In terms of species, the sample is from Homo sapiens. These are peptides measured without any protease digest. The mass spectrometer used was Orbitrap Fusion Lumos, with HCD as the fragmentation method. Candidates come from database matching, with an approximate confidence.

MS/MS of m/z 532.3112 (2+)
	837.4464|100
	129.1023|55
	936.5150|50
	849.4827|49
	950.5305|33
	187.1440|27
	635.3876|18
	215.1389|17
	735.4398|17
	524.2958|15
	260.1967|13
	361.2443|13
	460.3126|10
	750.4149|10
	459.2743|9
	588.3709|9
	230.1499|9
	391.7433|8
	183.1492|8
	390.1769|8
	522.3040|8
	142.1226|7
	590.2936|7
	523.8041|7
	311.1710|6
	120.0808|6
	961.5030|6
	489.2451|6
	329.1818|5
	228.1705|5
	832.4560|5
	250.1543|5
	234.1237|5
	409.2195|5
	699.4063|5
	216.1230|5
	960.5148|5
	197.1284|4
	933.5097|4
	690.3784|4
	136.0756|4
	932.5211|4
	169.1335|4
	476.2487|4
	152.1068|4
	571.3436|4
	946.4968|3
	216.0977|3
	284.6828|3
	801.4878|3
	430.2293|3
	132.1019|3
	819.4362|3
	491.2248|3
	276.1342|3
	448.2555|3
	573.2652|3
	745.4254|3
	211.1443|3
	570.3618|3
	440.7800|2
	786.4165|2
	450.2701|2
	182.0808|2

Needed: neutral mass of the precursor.
From (m/z − 1.00728) × 2 we get 1062.608 Da.

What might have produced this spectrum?
LTNFQVTKL (99%)

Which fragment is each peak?
ion	m/z
imm F	120.08
y1	132.10
a2	187.14
b2-H2O	197.13
b2	215.14
y2	260.20
b3-H2O	311.17
b3	329.18
y3	361.24
int. NFQ	390.18
a4	448.26
y4	460.31
b4	476.25
int. NFQV	489.25
int. TNFQ	491.22
y5-H2O	570.36
y5-NH3	571.34
y5	588.37
y6	735.44
b7-H2O	786.42
y7-NH3	832.46
y7	849.48
b8	932.52
y8-NH3	933.51
y8	950.53
Looks chimeric with: KVSDLISRF, 2+, precursor 532.81. Ions: b2 228.17, y3 409.22, b4 430.23, y4 522.30, y5 635.39, y6 750.41, y7 837.45, y8 936.52